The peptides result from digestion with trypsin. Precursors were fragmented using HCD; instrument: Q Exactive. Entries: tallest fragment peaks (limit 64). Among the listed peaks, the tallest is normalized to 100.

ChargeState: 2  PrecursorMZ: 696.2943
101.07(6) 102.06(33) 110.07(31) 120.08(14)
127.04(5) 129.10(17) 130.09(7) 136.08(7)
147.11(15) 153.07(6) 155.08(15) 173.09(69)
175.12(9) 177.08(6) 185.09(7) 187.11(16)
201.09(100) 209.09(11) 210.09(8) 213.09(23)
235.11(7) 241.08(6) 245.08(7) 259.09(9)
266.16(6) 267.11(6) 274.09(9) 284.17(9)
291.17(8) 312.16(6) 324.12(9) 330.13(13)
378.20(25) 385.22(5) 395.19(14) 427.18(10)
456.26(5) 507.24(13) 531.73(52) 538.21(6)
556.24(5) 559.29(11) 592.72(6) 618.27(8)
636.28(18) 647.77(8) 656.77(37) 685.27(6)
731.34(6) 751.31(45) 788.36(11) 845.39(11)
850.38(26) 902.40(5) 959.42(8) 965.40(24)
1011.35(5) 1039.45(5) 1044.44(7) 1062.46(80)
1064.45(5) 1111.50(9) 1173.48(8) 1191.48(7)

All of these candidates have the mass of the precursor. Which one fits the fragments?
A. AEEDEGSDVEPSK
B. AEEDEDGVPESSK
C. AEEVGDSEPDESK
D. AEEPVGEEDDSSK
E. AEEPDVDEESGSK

Option: E; peptide: AEEPDVDEESGSK.

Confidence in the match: 99%
Marked peaks:
102.06 imm. E
129.10 y(1)-H2O
130.09 y(1)-NH3
147.11 y(1)
173.09 a(2)
185.09 internal-PD-CO
201.09 b(2)
213.09 internal-PD
241.08 internal-EE-H2O
245.08 internal-DE
259.09 internal-EE
291.17 y(3)
312.16 internal-PDV
330.13 b(3)
378.20 y(4)
427.18 b(4)
507.24 y(5)
531.73 y(10)++
618.27 y(6)-H2O
636.28 y(6)
685.27 internal-PDVDEE
751.31 y(7)
850.38 y(8)
965.40 y(9)
1044.44 y(10)-H2O
1062.46 y(10)